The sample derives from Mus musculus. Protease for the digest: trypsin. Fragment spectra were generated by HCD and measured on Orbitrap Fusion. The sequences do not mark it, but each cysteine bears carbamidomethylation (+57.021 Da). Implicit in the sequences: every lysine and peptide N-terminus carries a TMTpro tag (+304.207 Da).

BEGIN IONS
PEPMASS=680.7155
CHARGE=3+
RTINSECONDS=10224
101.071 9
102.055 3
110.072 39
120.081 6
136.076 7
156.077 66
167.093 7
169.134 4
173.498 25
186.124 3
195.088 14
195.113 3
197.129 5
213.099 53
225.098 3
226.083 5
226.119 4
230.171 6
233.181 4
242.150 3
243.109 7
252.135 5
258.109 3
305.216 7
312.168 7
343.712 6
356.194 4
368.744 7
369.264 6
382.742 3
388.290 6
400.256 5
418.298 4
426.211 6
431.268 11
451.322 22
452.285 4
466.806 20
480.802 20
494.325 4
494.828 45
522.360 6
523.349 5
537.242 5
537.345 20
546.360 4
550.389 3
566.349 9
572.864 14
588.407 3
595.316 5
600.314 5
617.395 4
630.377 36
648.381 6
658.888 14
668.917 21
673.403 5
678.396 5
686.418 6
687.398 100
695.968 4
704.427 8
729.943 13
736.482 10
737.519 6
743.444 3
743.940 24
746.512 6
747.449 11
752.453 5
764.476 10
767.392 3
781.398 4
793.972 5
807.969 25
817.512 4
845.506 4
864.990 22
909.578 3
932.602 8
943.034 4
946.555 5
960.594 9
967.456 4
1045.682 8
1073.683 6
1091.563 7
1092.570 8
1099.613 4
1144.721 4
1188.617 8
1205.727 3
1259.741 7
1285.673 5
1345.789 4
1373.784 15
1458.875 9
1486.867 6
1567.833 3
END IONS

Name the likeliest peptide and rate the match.
RFGVPVIADGGIQNVGH, probability 99%

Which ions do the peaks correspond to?
immonium Q 101.07 | immonium H 110.07 | immonium F 120.08 | y1 156.08 | int VP-CO 169.13 | y2-H2O 195.09 | int VP 197.13 | y2 213.10 | int IQ 242.15 | int QN 243.11 | intact tag 305.22 | y3 312.17 | int IQN 356.19 | b4²⁺ 382.74 | y4 426.21 | b5²⁺ 431.27 | b6²⁺ 480.80 | y5-NH3 537.24 | b7²⁺ 537.35 | b8²⁺ 572.86 | b9²⁺ 630.38 | b3-NH3 648.38 | b10²⁺ 658.89 | b11-H2O²⁺ 678.40 | b11²⁺ 687.40 | a4 736.48 | b12²⁺ 743.94 | b4-NH3 747.45 | b4 764.48 | y8 781.40 | b13²⁺ 807.97 | b14²⁺ 864.99 | a6 932.60 | b16²⁺ 943.03 | b6 960.59 | y10 967.46 | a7 1045.68 | b7 1073.68 | b8 1144.72 | b9 1259.74 | a11 1345.79 | b11 1373.78 | a12 1458.88 | b12 1486.87

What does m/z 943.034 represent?
At m/z 943.034: b16²⁺, corresponding to the first 16 residues (RFGVPVIADGGIQNVG), charge 2+.

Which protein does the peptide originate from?
Inosine-5'-monophosphate dehydrogenase 2 (Impdh2, P24547), residues 356 to 372.